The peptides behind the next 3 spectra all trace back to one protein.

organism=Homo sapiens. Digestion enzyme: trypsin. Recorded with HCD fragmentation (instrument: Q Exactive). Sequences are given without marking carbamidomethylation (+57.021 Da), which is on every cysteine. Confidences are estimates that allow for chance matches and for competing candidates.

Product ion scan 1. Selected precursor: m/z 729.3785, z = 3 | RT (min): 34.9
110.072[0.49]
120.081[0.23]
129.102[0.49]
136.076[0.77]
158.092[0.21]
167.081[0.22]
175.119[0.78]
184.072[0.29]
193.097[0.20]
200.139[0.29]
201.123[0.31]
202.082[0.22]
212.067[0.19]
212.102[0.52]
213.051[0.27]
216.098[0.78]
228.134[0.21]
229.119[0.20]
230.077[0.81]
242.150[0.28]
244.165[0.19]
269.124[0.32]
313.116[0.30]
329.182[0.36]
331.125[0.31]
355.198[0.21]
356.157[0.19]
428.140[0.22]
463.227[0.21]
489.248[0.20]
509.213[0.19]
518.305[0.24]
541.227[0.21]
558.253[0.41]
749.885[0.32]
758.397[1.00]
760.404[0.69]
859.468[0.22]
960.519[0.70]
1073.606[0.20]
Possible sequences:
1. NDTNLIPNGSSITVNQTNKR [near certain]
Interpreted peaks: 158.09 is y1-NH3+, 175.12 is y1+, 200.14 is int. NL-CO, 201.12 is int. SI, 202.08 is a2+, 212.07 is b2-H2O+, 212.10 is int. PN, 213.05 is b2-NH3+, 216.10 is int. TN, 228.13 is int. NL, 230.08 is b2+, 269.12 is int. PNG, 313.12 is b3-H2O+, 329.18 is int. TNL, 331.13 is b3+, 356.16 is int. PNGS, 428.14 is b4-NH3+, 518.31 is y4+, 541.23 is b5-NH3+, 558.25 is b5+, 749.89 is y14-NH3++, 758.40 is y14++, 760.40 is y6+, 859.47 is y7+, 960.52 is y8+, 1073.61 is y9+

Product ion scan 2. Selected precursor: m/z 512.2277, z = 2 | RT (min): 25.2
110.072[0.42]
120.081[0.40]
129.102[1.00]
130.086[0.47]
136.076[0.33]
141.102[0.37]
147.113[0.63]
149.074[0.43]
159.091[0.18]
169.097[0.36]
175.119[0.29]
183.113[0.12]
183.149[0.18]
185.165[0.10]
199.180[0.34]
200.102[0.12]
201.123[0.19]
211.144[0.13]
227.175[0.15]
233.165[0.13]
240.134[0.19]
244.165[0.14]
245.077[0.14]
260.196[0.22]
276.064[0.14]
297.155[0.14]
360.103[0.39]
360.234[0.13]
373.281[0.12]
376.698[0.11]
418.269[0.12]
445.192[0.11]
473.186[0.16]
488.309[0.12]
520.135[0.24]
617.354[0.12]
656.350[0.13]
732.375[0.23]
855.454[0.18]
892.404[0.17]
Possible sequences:
1. MCDEDIIK [near certain]
Interpreted peaks: 129.10 is y1-H2O+, 130.09 is y1-NH3+, 147.11 is y1+, 260.20 is y2+, 360.10 is int. DED, 373.28 is y3+, 473.19 is int. DEDI, 488.31 is y4+, 520.14 is int. CDED, 617.35 is y5+, 732.38 is y6+, 892.40 is y7+

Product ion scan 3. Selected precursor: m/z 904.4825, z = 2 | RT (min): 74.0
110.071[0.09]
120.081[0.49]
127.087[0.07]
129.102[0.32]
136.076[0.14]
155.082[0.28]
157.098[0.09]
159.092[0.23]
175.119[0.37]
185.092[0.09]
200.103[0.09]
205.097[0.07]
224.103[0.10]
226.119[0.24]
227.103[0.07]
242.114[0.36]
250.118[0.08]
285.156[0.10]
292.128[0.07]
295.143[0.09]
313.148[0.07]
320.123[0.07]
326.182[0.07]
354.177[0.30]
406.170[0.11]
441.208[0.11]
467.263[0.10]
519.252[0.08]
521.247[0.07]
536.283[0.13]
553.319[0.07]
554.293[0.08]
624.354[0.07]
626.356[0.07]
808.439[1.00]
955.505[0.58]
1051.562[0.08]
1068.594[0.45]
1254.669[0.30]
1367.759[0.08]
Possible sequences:
1. SPGAQLWLFPSAAGLHR [near certain]
Interpreted peaks: 110.07 is Imm-H, 120.08 is Imm-F, 127.09 is int. PG-CO, 155.08 is int. PG, 157.10 is a2+, 159.09 is Imm-W, 175.12 is y1+, 185.09 is b2+, 200.10 is int. AQ, 224.10 is b3-H2O+, 226.12 is int. PGA, 242.11 is b3+, 285.16 is a4+, 295.14 is b4-H2O+, 313.15 is b4+, 354.18 is int. PGAQ, 441.21 is b5+, 467.26 is int. PGAQL, 536.28 is b6-H2O+, 553.32 is y5+, 554.29 is b6+, 624.35 is y6+, 808.44 is y8+, 955.51 is y9+, 1051.56 is y10-NH3+, 1068.59 is y10+, 1254.67 is y11+, 1367.76 is y12+

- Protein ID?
  E3 ISG15--protein ligase HERC5 (HERC5, Q9UII4).

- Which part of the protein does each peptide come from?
  SPGAQLWLFPSAAGLHR (28-44), NDTNLIPNGSSITVNQTNKR (843-862), MCDEDIIK (891-898).

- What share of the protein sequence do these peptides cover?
  covered=45; length=1024 residues; coverage=4%